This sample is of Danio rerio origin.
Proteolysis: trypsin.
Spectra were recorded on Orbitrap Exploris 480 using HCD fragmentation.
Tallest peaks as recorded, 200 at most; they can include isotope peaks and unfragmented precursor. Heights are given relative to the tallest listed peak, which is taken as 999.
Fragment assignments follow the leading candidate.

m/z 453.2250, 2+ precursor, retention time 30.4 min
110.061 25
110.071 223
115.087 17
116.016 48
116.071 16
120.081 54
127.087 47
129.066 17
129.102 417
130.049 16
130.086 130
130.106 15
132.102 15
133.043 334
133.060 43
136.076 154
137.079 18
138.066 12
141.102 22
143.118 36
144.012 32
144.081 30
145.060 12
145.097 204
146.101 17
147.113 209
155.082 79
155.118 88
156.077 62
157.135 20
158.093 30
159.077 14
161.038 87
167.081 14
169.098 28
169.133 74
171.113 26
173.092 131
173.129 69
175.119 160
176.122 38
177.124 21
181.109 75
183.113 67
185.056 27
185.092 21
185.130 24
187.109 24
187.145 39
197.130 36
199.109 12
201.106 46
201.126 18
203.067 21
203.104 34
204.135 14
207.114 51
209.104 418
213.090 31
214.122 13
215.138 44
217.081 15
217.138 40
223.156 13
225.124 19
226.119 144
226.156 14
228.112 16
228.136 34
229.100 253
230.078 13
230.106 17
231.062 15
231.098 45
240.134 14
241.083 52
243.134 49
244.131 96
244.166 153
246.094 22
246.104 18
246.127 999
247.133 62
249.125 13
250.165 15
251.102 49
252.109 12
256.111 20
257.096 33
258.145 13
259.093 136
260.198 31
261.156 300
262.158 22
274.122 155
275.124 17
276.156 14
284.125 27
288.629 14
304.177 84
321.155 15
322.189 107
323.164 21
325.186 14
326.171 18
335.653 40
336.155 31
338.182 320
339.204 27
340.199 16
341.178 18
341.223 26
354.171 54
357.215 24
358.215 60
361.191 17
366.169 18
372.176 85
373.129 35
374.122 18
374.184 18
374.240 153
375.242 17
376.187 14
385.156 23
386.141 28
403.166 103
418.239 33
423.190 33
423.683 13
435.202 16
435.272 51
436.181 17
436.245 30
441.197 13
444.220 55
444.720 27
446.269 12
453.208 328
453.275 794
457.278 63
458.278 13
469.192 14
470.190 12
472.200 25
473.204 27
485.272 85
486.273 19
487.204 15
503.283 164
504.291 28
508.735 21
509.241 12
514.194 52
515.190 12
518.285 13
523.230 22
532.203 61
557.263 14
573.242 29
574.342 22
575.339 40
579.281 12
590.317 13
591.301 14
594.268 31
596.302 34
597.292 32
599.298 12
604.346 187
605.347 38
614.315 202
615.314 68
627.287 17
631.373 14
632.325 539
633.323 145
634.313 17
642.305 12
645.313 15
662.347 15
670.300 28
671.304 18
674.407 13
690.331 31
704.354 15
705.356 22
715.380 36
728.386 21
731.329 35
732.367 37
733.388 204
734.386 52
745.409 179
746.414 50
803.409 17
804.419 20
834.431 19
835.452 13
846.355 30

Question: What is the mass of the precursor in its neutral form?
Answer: Evaluating 2 × (m/z − 1.00728) gives 904.435 Da.

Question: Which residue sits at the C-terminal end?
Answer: Lysine, i.e. K.

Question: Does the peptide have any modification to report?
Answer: Yes, carbamidomethylation on C1.

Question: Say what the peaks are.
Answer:
- 246.13: a2+
- 632.33: y5+
- 129.10: y1-H2O+
- 133.04: a1+
- 261.16: y2+
- 147.11: y1+
- 614.32: y5-H2O+
- 745.41: y6+
- 503.28: y4+
- 274.12: b2+
- 374.24: y3+
- 130.09: y1-NH3+
- 403.17: b3+
- 244.13: y2-NH3+
- 485.27: y4-H2O+
- 372.18: LEE internal
- 615.31: y5-H2O+ isotope
- 247.13: a2+ isotope
- 532.20: b4+
- 444.22: precursor-H2O++
- 514.19: b4-H2O+
- 746.41: y6+ isotope
- 504.29: y4+ isotope
- 444.72: precursor-H2O++ isotope
- 357.22: y3-NH3+
- 385.16: b3-H2O+
- 262.16: y2+ isotope
- 728.39: y6-NH3+
- 256.11: b2-H2O+
- 486.27: y4-H2O+ isotope
- 627.29: b5-H2O+
- 375.24: y3+ isotope
- 275.12: b2+ isotope
- 130.11: y1-H2O+ isotope

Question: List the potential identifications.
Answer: C(+57.02)LEELNK 99%

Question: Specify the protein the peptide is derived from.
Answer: Proteasome subunit beta (psmb2, Q6DHI9), residues 163 to 169.

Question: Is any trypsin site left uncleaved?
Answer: There are none.